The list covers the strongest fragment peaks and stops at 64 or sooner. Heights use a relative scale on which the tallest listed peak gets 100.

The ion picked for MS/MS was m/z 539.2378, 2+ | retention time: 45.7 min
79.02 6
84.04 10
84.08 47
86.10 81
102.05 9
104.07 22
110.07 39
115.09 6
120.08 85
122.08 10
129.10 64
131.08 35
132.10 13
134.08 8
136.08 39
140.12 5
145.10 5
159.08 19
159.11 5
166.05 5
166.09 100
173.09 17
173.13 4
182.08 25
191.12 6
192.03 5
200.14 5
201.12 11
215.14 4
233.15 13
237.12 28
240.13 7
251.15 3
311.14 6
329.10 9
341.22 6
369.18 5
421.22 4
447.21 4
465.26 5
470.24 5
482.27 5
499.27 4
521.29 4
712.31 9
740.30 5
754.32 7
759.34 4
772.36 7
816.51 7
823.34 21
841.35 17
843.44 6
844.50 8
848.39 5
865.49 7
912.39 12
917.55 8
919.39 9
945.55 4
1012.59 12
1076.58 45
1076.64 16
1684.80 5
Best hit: SAM(+15.99)DRYTAF (very high)
Elemental formula: C46H68N12O16S
Calculated monoisotopic mass: 1076.4597 Da
Precursor mass error: +1.3 ppm
Matched intensity: 39%
Residues the ladder does not order: S1-A2, D4-Y6
Identified fragments: [(120.08, "immonium F"), (131.08, "a2"), (136.08, "immonium Y"), (159.08, "b2"), (166.09, "y1"), (237.12, "y2"), (421.22, "int RYT"), (712.31, "a6"), (740.30, "b6"), (772.36, "y6"), (823.34, "b7-18"), (841.35, "b7"), (848.39, "b8-64"), (912.39, "b8"), (919.39, "y7")]

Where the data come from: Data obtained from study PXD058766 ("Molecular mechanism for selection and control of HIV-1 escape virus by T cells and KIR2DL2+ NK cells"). The study's record names Homo sapiens and Human immunodeficiency virus 1. Experimental condition: strain: CD4.221-C*12:02; material: B lymphoblastoid cells; treatment: HIV-1 NL4-3 infection; genotype: virus wild type; time: 3 days post infection; extract: HLA class I peptides (W6/32 immunoprecipitation); fraction: odd fraction pool. No protease was used to prepare these peptides. Spectrometer: Q Exactive HF.